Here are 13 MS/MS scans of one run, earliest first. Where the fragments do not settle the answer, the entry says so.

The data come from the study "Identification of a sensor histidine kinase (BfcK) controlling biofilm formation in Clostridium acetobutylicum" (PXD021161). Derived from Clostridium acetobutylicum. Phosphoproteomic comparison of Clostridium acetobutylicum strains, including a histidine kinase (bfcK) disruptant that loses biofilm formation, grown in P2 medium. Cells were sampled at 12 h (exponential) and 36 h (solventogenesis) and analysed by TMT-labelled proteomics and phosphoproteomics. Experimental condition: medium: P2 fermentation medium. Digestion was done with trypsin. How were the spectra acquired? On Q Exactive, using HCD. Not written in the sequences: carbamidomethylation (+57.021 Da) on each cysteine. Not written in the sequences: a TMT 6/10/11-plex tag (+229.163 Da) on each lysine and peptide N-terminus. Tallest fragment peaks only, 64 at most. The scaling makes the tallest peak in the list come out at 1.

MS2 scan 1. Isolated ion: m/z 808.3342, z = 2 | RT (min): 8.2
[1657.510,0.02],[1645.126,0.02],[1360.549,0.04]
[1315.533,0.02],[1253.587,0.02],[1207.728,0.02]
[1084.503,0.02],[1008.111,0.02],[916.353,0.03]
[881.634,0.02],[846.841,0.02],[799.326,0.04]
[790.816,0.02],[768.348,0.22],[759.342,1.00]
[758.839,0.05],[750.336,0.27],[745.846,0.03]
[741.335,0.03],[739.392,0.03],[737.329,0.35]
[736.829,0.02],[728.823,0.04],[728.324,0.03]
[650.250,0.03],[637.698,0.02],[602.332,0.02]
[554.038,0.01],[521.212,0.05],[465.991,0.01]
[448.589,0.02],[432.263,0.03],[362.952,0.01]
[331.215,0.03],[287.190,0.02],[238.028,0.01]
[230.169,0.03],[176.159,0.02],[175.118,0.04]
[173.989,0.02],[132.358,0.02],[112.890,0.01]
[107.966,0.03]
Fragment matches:
m/z 175.118: y(1) +R
m/z 521.212: y(4) +GCE
m/z 650.250: y(5) +E
m/z 916.353: y(7) +HE
m/z 331.215: b(1) +T
m/z 432.263: b(2) +T
m/z 602.332: b(4)-H3PO4
m/z 739.392: b(5)-H3PO4
m/z 759.342: prec-H3PO4++
m/z 799.326: prec-H2O++
m/z 230.169: tag ion
Best candidate: TTTS[Phospho]HEEGCER
Estimated probability: 55%
Other candidates: TTT[Phospho]SHEEGCER - 40%
Same sequence; the site is what is uncertain.
Protein match: Small subunit of NADPH-dependent glutamate synthase (gltB, Q97IG7)
Taxon: Clostridium acetobutylicum
Measured neutral mass: 1614.654 Da

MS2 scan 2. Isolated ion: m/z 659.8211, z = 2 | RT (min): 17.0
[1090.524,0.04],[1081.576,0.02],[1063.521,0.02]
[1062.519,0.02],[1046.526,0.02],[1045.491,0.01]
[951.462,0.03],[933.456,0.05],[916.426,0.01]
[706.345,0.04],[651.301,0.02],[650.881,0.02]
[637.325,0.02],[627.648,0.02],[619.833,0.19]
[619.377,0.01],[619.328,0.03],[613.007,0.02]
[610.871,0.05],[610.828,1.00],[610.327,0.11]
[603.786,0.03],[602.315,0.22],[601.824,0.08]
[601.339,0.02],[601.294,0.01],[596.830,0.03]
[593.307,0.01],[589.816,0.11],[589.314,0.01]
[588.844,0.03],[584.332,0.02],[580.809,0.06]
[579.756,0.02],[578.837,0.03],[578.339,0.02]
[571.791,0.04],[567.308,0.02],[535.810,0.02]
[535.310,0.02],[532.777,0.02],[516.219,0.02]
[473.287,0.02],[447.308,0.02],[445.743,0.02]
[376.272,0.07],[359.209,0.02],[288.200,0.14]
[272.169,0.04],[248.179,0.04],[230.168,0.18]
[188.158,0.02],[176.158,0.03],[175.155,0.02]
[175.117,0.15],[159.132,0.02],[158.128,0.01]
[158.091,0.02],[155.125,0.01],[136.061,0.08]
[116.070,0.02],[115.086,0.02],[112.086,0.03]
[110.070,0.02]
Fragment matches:
m/z 175.117: y(1) +R
m/z 288.200: y(2) +L
m/z 637.325: y(5) +YGE
m/z 359.209: b(1) +E
m/z 516.219: b(6)++
m/z 158.091: y(1)-NH3
m/z 706.345: y(6)-H3PO4
m/z 584.332: b(3)-H3PO4
m/z 933.456: b(6)-H3PO4
m/z 610.828: prec-H3PO4++
m/z 651.301: prec-NH3++
m/z 112.086: imm. R-NH3
m/z 230.168: tag ion
Best candidate: ERS[Phospho]YGELR
Estimated probability: 99%
Other candidates: -
PTMs: phosphorylation on S3
Protein match: 18 kDa heat shock protein (hsp18, Q03928)
Taxon: Clostridium acetobutylicum
Measured neutral mass: 1317.628 Da
Stretches of unproven order: R2-S3, Y4-E6

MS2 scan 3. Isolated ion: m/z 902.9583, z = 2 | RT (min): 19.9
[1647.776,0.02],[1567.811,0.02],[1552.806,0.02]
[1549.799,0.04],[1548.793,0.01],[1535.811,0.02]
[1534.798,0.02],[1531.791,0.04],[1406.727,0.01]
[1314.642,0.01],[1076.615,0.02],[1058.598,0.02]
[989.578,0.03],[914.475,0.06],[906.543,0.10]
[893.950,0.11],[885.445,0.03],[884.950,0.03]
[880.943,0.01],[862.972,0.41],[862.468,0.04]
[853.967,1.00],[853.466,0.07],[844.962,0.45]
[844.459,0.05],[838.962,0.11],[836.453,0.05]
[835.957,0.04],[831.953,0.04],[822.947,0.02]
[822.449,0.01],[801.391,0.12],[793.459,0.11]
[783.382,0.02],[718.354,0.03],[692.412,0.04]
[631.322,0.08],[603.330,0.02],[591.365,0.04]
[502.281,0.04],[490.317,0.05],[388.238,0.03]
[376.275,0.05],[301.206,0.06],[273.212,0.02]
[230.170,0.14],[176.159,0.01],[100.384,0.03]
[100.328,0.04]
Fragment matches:
m/z 376.275: y(1) +K
m/z 490.317: y(2) +N
m/z 591.365: y(3) +T
m/z 692.412: y(4) +T
m/z 793.459: y(5) +T
m/z 906.543: y(6) +I
m/z 301.206: b(1) +A
m/z 388.238: b(2) +S
m/z 502.281: b(3) +N
m/z 631.322: b(4) +E
m/z 718.354: b(5) +S
m/z 989.578: y(7)-H3PO4
m/z 1076.615: y(8)-H3PO4
m/z 603.330: y(9)-H3PO4++
m/z 1406.727: y(11)-H3PO4
m/z 801.391: b(6)-H3PO4
m/z 914.475: b(7)-H3PO4
m/z 273.212: a(1)
m/z 853.967: prec-H3PO4++
m/z 893.950: prec-H2O++
m/z 230.170: tag ion
Best candidate: ASNEST[Phospho]ITTTNK
Estimated probability: 95%
Other candidates: -
PTMs: phosphorylation on T6
Protein match: Probable serine/threonine-protein kinase CA_C1728 (CA_C1728, Q97IC2)
Taxon: Clostridium acetobutylicum
Measured neutral mass: 1803.902 Da
Stretches of unproven order: none

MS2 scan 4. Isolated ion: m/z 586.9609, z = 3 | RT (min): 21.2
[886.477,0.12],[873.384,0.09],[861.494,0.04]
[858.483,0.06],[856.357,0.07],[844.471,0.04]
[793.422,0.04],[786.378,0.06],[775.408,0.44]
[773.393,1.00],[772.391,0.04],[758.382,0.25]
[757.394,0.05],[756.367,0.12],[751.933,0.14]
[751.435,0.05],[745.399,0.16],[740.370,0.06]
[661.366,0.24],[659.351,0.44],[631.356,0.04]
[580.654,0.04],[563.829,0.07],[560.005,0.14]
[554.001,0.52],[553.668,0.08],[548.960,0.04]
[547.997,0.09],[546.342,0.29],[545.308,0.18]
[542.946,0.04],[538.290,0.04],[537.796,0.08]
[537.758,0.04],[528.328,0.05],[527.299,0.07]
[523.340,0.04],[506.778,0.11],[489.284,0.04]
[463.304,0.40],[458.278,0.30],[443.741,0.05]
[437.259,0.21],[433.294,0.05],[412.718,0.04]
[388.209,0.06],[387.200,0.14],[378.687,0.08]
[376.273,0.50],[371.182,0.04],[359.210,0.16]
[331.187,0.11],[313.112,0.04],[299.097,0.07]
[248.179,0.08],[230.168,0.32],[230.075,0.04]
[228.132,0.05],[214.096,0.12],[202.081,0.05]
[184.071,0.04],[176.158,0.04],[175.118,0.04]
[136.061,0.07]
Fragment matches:
m/z 376.273: y(1) +K
m/z 463.304: y(2) +S
m/z 873.384: y(5) +NDT[Phospho]
m/z 359.210: b(1) +E
m/z 458.278: b(2) +V
m/z 545.308: b(3) +S
m/z 659.351: b(4) +N
m/z 773.393: b(5) +N
m/z 886.477: b(6) +I
m/z 546.342: y(3)-H3PO4
m/z 661.366: y(4)-H3PO4
m/z 331.187: y(4)-H3PO4++
m/z 775.408: y(5)-H3PO4
m/z 856.357: y(5)-NH3
m/z 388.209: y(5)-H3PO4++
m/z 527.299: b(3)-H2O
m/z 756.367: b(5)-NH3
m/z 631.356: a(4)
m/z 745.399: a(5)
m/z 858.483: a(6)
m/z 184.071: int. SN-H2O
m/z 202.081: int. SN
m/z 228.132: int. NI
m/z 230.075: int. ND
m/z 230.168: tag ion
Best candidate: EVSNNINDT[Phospho]SK
Estimated probability: 99%
Other candidates: -
PTMs: phosphorylation on T9
Protein match: non-specific serine/threonine protein kinase (CA_C0404, Q97LZ6)
Taxon: Clostridium acetobutylicum
Measured neutral mass: 1757.861 Da
Stretches of unproven order: N7-T9

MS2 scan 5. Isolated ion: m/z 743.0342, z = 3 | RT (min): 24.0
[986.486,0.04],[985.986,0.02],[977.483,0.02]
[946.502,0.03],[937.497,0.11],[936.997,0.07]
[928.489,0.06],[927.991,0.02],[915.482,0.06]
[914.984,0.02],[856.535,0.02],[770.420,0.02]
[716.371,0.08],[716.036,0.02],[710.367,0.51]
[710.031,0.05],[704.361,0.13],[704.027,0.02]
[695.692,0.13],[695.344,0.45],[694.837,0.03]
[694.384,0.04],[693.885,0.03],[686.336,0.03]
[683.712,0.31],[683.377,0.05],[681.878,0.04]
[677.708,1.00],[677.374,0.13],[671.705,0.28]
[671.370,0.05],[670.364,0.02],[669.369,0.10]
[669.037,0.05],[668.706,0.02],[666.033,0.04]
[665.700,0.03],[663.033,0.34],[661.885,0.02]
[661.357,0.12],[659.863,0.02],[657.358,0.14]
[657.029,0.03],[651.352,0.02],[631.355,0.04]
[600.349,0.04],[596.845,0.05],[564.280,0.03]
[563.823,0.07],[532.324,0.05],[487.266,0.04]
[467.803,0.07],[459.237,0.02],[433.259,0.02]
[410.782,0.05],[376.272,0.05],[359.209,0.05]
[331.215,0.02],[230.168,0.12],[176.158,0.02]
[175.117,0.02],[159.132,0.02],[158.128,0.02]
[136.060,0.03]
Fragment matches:
m/z 376.272: y(1) +K
m/z 410.782: y(3)++ +SK
m/z 467.803: y(4)++ +N
m/z 532.324: y(5)++ +E
m/z 596.845: y(6)++ +E
m/z 359.209: b(1) +E
m/z 487.266: b(2) +Q
m/z 600.349: b(3) +L
m/z 631.355: y(7)-H3PO4++
m/z 681.878: y(8)-H3PO4++
m/z 669.369: b(4)-H3PO4
m/z 770.420: b(5)-H3PO4
m/z 331.215: a(1)
m/z 710.367: prec-H3PO4+++
m/z 230.168: tag ion
Best candidate: EQLS[Phospho]TS[Phospho]EENSKK
Estimated probability: 95%
Other candidates: -
PTMs: phosphorylation on S4 and phosphorylation on S6
Protein match: Alpha-S2-casein (CSN1S2, P02663)
Taxon: Bos taurus
Measured neutral mass: 2226.081 Da
Stretches of unproven order: S4-S6, S10-K11

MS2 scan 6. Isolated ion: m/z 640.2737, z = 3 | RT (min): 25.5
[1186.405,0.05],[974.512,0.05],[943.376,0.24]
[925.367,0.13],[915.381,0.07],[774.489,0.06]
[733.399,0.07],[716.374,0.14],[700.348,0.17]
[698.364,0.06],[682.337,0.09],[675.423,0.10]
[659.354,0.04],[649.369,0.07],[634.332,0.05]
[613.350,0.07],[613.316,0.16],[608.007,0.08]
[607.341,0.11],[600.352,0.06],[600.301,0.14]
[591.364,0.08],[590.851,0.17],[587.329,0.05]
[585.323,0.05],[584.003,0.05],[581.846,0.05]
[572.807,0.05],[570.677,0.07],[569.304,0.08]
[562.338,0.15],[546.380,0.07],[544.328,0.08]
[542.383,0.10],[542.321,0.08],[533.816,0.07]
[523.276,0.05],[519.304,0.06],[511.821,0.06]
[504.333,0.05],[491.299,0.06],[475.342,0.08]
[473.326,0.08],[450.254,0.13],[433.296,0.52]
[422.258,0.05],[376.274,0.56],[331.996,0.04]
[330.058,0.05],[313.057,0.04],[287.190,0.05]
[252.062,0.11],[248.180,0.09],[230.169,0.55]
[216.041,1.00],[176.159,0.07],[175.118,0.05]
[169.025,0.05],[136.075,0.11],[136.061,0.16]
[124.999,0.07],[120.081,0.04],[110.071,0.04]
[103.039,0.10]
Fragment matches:
m/z 376.274: y(1) +K
m/z 433.296: y(2) +G
m/z 562.338: y(3) +E
m/z 733.399: y(5) +GN
m/z 287.190: b(1) +G
m/z 450.254: b(2) +Y
m/z 613.316: b(3) +Y
m/z 700.348: b(4) +S
m/z 943.376: b(5) +Y[Phospho]
m/z 1186.405: b(6) +Y[Phospho]
m/z 544.328: y(3)-H2O
m/z 659.354: y(4)-NH3
m/z 716.374: y(5)-NH3
m/z 682.337: b(4)-H2O
m/z 925.367: b(5)-H2O
m/z 422.258: a(2)
m/z 585.323: a(3)
m/z 915.381: a(5)
m/z 136.075: imm. Y
m/z 216.041: imm. Y(ph)
m/z 230.169: tag ion
Best candidate: GYYSY[Phospho]Y[Phospho]GNEGK
Estimated probability: 98%
Other candidates: -
PTMs: phosphorylation on Y5 and phosphorylation on Y6
Protein match: non-specific protein-tyrosine kinase (CA_C3040, Q97ER8)
Taxon: Clostridium acetobutylicum
Measured neutral mass: 1917.799 Da
Stretches of unproven order: G7-N8

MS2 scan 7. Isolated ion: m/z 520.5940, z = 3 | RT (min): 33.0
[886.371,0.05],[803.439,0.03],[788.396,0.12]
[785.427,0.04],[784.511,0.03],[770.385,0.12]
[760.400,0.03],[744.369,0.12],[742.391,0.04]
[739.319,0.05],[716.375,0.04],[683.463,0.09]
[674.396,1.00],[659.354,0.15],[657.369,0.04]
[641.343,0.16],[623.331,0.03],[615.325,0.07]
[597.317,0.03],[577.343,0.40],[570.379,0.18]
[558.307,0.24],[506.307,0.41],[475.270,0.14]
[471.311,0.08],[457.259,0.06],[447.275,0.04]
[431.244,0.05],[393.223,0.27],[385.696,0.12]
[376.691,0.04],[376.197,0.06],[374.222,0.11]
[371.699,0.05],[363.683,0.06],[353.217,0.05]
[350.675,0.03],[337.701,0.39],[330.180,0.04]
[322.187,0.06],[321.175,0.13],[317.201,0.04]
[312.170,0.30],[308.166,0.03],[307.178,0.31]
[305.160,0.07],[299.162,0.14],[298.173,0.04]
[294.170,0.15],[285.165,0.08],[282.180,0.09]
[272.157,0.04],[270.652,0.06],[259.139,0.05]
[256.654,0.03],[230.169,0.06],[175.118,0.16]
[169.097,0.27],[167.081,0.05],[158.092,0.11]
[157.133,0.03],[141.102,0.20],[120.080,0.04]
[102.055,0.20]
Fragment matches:
m/z 175.118: y(1) +R
m/z 322.187: y(2) +F
m/z 393.223: y(3) +A
m/z 506.307: y(4) +I
m/z 577.343: y(5) +A
m/z 674.396: y(6) +P
m/z 337.701: y(6)++
m/z 803.439: y(7) +E
m/z 317.201: b(1) +S
m/z 374.222: b(2) +G
m/z 475.270: b(3) +T
m/z 886.371: b(6) +T[Phospho]TE
m/z 158.092: y(1)-NH3
m/z 305.160: y(2)-NH3
m/z 376.197: y(3)-NH3
m/z 657.369: y(6)-NH3
m/z 785.427: y(7)-H2O
m/z 457.259: b(3)-H2O
m/z 558.307: b(4)-H3PO4
m/z 659.354: b(5)-H3PO4
m/z 739.319: b(5)-H2O
m/z 788.396: b(6)-H3PO4
m/z 447.275: a(3)
m/z 141.102: int. PA-CO
m/z 169.097: int. PA
m/z 282.180: int. PAI
m/z 353.217: int. PAIA
m/z 102.055: imm. E
m/z 120.080: imm. F
m/z 230.169: tag ion
Best candidate: SGTT[Phospho]TEPAIAFR
Estimated probability: 70%
Other candidates: SGTTT[Phospho]EPAIAFR - 20%; SGT[Phospho]TTEPAIAFR - 5%
Same sequence; the site is what is uncertain.
Protein match: Glucose-6-phosphate isomerase (pgi, Q97FP8)
Taxon: Clostridium acetobutylicum
Measured neutral mass: 1558.760 Da

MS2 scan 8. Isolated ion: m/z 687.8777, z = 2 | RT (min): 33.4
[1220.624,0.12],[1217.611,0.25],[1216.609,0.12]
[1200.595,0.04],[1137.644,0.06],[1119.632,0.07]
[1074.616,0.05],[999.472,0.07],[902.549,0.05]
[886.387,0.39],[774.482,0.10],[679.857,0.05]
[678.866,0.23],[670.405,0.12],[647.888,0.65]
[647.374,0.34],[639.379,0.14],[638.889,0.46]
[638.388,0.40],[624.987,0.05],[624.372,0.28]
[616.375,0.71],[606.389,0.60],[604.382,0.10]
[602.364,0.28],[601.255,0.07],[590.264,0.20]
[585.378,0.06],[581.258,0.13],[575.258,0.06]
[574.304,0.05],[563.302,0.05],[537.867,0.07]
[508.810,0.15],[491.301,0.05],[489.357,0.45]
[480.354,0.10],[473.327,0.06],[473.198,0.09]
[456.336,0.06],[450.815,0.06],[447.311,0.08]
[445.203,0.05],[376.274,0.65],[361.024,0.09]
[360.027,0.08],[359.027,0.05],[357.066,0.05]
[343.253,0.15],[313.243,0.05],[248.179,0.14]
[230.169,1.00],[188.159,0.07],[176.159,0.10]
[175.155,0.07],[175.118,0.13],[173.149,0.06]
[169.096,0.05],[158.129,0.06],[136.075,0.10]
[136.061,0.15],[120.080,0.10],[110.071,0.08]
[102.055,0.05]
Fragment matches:
m/z 376.274: y(1) +K
m/z 489.357: y(2) +L
m/z 604.382: y(3) +D
m/z 774.482: y(5) +GL
m/z 902.549: y(6) +Q
m/z 473.198: b(1) +Y[Phospho]
m/z 601.255: b(2) +Q
m/z 886.387: b(5) +GLD
m/z 999.472: b(6) +L
m/z 445.203: a(1)
m/z 638.889: prec-H3PO4++
m/z 678.866: prec-H2O++
m/z 136.075: imm. Y
m/z 230.169: tag ion
Best candidate: Y[Phospho]QGLDLK
Estimated probability: 98%
Other candidates: -
PTMs: phosphorylation on Y1
Protein match: Trigger factor (tig, Q97FT6)
Taxon: Clostridium acetobutylicum
Measured neutral mass: 1373.741 Da
Stretches of unproven order: G3-L4

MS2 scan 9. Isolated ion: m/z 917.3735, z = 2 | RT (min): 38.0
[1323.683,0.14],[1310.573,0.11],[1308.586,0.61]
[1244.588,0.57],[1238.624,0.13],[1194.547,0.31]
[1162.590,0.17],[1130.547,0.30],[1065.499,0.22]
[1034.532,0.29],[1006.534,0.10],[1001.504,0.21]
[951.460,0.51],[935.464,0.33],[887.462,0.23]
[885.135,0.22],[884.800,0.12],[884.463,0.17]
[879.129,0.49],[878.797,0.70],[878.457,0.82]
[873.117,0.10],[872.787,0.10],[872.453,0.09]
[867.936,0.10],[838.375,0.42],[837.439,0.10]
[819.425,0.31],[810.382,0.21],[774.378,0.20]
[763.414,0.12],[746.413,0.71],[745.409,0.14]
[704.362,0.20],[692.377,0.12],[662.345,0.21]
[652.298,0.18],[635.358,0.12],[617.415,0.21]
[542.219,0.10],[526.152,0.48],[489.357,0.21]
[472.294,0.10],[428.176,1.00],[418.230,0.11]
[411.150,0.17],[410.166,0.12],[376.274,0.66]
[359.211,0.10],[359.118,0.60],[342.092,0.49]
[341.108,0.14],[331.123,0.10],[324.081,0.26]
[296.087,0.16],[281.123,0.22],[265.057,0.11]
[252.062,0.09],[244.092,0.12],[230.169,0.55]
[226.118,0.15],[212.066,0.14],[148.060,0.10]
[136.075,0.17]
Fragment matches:
m/z 148.060: y(1) +E
m/z 526.152: y(4) +PS[Phospho]N
m/z 418.230: b(2) +GM
m/z 652.298: b(4) +M[Oxidation]S
m/z 838.375: b(5) +W
m/z 951.460: b(6) +I
m/z 1065.499: b(7) +N
m/z 1194.547: b(8) +E
m/z 1308.586: b(9) +N
m/z 244.092: y(2)-H2O
m/z 331.123: y(3)-H3PO4
m/z 428.176: y(4)-H3PO4
m/z 542.219: y(5)-H3PO4
m/z 774.378: b(5)-CH4SO
m/z 887.462: b(6)-CH4SO
m/z 1001.504: b(7)-CH4SO
m/z 1130.547: b(8)-CH4SO
m/z 1244.588: b(9)-CH4SO
m/z 810.382: a(5)
m/z 230.169: tag ion
Best candidate: GMM[Oxidation]SWINENPS[Phospho]NE
Estimated probability: 95%
Other candidates: GM[Oxidation]MSWINENPS[Phospho]NE - 5%
Same sequence; the site is what is uncertain.
PTMs: oxidation on M3 and phosphorylation on S11
Protein match: Ketol-acid reductoisomerase (NADP(+)) (ilvC, Q97MV0)
Taxon: Clostridium acetobutylicum
Measured neutral mass: 1832.732 Da
Stretches of unproven order: G1-M2, M3-S4, P10-N12

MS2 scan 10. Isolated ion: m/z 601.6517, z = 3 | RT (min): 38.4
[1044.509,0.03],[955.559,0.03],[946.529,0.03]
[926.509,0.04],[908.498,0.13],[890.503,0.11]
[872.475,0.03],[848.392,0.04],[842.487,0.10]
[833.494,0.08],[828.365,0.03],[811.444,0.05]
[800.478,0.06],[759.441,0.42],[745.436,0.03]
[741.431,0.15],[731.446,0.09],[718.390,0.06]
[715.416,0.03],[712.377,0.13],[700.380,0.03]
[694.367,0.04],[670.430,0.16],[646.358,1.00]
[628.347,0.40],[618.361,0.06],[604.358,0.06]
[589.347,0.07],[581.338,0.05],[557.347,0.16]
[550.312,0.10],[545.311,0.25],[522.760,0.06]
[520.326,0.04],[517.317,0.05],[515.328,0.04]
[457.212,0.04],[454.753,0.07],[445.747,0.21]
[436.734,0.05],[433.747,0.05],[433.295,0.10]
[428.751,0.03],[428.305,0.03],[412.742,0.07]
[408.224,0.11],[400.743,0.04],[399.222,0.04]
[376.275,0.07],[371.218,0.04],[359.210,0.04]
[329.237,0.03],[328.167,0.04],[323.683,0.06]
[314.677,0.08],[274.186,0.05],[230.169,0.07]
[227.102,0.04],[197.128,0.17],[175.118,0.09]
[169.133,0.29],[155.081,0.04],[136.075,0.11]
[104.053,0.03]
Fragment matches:
m/z 376.275: y(1) +K
m/z 433.295: y(2) +G
m/z 520.326: y(3) +S
m/z 457.212: y(6)++ +PES[Phospho]
m/z 329.237: b(1) +V
m/z 428.305: b(2) +V
m/z 557.347: b(3) +E
m/z 670.430: b(4) +I
m/z 833.494: b(5) +Y
m/z 589.347: y(4)-H3PO4
m/z 718.390: y(5)-H3PO4
m/z 408.224: y(6)-H3PO4++
m/z 436.734: y(7)-H3PO4++
m/z 136.075: imm. Y
m/z 230.169: tag ion
Best candidate: VVEIYGPES[Phospho]SGK
Estimated probability: 95%
Other candidates: -
PTMs: phosphorylation on S9
Protein match: Protein RecA (recA, P58254)
Taxon: Clostridium acetobutylicum
Measured neutral mass: 1801.933 Da
Stretches of unproven order: P7-S9

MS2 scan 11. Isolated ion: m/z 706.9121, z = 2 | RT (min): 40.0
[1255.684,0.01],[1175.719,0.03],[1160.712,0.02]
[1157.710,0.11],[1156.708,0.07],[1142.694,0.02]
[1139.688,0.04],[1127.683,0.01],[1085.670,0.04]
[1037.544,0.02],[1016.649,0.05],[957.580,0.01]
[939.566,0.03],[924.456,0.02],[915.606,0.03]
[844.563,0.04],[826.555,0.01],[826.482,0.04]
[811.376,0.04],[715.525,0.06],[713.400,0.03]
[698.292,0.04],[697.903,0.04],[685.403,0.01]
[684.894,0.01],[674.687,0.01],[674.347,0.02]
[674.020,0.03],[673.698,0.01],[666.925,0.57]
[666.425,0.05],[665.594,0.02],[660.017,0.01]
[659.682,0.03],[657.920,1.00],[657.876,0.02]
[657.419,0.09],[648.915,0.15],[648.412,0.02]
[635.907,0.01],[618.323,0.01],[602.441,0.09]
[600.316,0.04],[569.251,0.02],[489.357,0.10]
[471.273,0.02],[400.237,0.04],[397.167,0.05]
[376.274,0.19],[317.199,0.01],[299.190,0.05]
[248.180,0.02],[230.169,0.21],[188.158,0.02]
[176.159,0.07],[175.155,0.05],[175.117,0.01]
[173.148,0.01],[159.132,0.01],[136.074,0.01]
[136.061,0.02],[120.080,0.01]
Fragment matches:
m/z 376.274: y(1) +K
m/z 489.357: y(2) +I
m/z 602.441: y(3) +I
m/z 715.525: y(4) +I
m/z 844.563: y(5) +E
m/z 915.606: y(6) +A
m/z 1016.649: y(7) +T
m/z 397.167: b(1) +S[Phospho]
m/z 569.251: b(3) +TA
m/z 698.292: b(4) +E
m/z 811.376: b(5) +I
m/z 924.456: b(6) +I
m/z 1037.544: b(7) +I
m/z 826.555: y(5)-H2O
m/z 400.237: b(2)-H3PO4
m/z 471.273: b(3)-H3PO4
m/z 600.316: b(4)-H3PO4
m/z 713.400: b(5)-H3PO4
m/z 826.482: b(6)-H3PO4
m/z 939.566: b(7)-H3PO4
m/z 657.920: prec-H3PO4++
m/z 697.903: prec-H2O++
m/z 230.169: tag ion
Best candidate: S[Phospho]TAEIIIK
Estimated probability: 98%
Other candidates: -
PTMs: phosphorylation on S1
Protein match: TPR repeats containing protein (CA_C0324, Q97M74)
Taxon: Clostridium acetobutylicum
Measured neutral mass: 1411.810 Da
Stretches of unproven order: none

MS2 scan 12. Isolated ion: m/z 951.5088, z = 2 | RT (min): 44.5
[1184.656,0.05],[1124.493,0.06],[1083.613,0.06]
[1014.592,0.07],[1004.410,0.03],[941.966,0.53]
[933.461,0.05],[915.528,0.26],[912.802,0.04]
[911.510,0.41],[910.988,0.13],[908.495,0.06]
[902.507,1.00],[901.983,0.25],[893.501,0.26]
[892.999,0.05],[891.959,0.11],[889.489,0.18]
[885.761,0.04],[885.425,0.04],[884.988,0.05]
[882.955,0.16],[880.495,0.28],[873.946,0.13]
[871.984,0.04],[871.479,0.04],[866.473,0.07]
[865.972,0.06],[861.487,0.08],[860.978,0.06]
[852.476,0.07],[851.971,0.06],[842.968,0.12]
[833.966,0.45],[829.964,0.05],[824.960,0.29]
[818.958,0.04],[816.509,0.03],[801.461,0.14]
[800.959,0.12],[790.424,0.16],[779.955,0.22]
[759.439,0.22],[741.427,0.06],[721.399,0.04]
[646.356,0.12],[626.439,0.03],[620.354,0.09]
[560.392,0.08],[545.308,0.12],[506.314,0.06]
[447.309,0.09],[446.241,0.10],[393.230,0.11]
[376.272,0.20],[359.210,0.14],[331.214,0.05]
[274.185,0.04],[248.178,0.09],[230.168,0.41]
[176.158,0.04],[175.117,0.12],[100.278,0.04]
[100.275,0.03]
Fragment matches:
m/z 376.272: y(1) +K
m/z 447.309: y(2) +A
m/z 560.392: y(3) +L
m/z 915.528: y(6) +PEE
m/z 1014.592: y(7) +V
m/z 393.230: b(1) +Y
m/z 506.314: b(2) +L
m/z 620.354: b(3) +N
m/z 721.399: b(4) +T
m/z 1083.613: y(8)-H3PO4
m/z 1184.656: y(9)-H3PO4
m/z 790.424: b(5)-H3PO4
m/z 889.489: b(6)-H3PO4
m/z 902.507: prec-H3PO4++
m/z 230.168: tag ion
Best candidate: YLNTS[Phospho]VPEELAK
Estimated probability: 98%
Other candidates: -
PTMs: phosphorylation on S5
Protein match: 3-isopropylmalate dehydratase small subunit (leuD, Q97EE1)
Taxon: Clostridium acetobutylicum
Measured neutral mass: 1901.003 Da
Stretches of unproven order: P7-E9

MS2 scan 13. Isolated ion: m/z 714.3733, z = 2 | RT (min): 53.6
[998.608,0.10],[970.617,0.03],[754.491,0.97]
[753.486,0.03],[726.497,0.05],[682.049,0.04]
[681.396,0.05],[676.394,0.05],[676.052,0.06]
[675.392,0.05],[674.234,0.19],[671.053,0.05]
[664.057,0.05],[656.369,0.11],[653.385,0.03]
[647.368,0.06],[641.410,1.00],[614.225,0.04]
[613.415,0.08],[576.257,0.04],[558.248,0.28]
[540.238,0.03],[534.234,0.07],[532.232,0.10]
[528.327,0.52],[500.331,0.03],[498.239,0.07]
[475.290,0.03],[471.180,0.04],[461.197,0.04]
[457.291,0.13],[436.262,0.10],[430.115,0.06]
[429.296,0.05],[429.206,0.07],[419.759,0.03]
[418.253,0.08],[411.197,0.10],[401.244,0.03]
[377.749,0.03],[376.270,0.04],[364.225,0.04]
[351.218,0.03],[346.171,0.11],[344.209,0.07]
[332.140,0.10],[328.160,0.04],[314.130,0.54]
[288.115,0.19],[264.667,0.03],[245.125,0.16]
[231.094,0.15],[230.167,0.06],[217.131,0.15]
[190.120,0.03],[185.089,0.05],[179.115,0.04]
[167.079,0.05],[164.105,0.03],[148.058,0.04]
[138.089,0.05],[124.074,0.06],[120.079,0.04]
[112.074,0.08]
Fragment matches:
m/z 148.058: y(1) +E
m/z 430.115: y(3) +TT[Phospho]
m/z 674.234: y(5) +PF
m/z 344.209: b(1) +N
m/z 457.291: b(2) +I
m/z 528.327: b(3) +A
m/z 641.410: b(4) +L
m/z 754.491: b(5) +L
m/z 998.608: b(7) +PF
m/z 231.094: y(2)-H3PO4
m/z 332.140: y(3)-H3PO4
m/z 576.257: y(5)-H3PO4
m/z 429.296: a(2)
m/z 500.331: a(3)
m/z 613.415: a(4)
m/z 726.497: a(5)
m/z 970.617: a(7)
m/z 217.131: int. PF-CO
m/z 245.125: int. PF
m/z 328.160: int. PFT-H2O
m/z 346.171: int. PFT
m/z 120.079: imm. F
m/z 230.167: tag ion
Best candidate: NIALLPFTT[Phospho]E
Estimated probability: 90%
Other candidates: NIALLPFT[Phospho]TE - 10%
Same sequence; the site is what is uncertain.
PTMs: phosphorylation on T9
Protein match: Small ribosomal subunit protein bS18 (rpsR, Q97CX4)
Taxon: Clostridium acetobutylicum
Measured neutral mass: 1426.732 Da
Stretches of unproven order: P6-F7, T8-T9